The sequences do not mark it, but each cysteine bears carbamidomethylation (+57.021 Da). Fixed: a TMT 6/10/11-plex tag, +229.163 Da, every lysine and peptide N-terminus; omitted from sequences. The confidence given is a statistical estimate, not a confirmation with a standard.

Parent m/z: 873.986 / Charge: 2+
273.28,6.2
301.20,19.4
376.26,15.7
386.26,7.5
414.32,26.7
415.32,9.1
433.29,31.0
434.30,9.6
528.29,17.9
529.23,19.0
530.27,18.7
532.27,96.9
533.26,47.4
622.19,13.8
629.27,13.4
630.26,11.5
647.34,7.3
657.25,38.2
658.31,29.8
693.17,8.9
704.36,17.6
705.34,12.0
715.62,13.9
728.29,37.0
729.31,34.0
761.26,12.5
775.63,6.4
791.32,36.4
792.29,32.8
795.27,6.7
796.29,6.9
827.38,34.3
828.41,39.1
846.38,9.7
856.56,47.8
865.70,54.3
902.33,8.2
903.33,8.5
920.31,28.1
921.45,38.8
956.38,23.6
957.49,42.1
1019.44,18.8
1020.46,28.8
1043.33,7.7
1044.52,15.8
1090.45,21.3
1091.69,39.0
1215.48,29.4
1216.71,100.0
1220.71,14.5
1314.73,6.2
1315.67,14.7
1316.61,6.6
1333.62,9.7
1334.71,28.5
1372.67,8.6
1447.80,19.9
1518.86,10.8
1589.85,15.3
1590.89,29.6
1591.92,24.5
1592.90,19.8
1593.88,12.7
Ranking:
* AINEAVESGDVGK [very strong]
Modifications: only the fixed ones
Molecular formula: C69[13C]8H129N17[15N]2O26
Bond coverage: 12 of 12
Precursor neutral mass: 1745.957 Da
Order taken from the database: none
Labelled peaks: a_1+ (273.28), b_1+ (301.20), y_1+ (376.26), a_2+ (386.26), b_2+ (414.32), b_2+ M+1 (415.32), y_2+ (433.29), y_2+ M+1 (434.30), b_3+ (528.29), y_3+ (532.27), a_4+ or y_4-H2O+ (629.27), y_4+ (647.34), b_4+ (657.25), y_5+ (704.36), b_5+ (728.29), y_6+ (791.32), b_6+ (827.38), parent-NH3++ (865.70), y_7-H2O+ (902.33), y_7-NH3+ (903.33), y_7+ (920.31), b_7+ (956.38), y_8+ (1019.44), b_8+ (1043.33), y_9+ (1090.45), b_10+ (1215.48), b_11+ (1314.73), y_11+ (1333.62)

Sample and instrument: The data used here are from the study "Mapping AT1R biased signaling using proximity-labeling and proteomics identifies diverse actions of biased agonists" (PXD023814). Source species: Homo sapiens. Experimental condition: material: cells (streptavidin-enriched proximity-labeled proteins); genotype: doxycycline-inducible AT1R-APEX overexpression; extract: biotin-streptavidin enrichment; method: TMT multiplexed labeling, Orbitrap. Peptides were produced with trypsin as the protease. Fragmented using CID. Fragment m/z values are accurate only to about 0.5.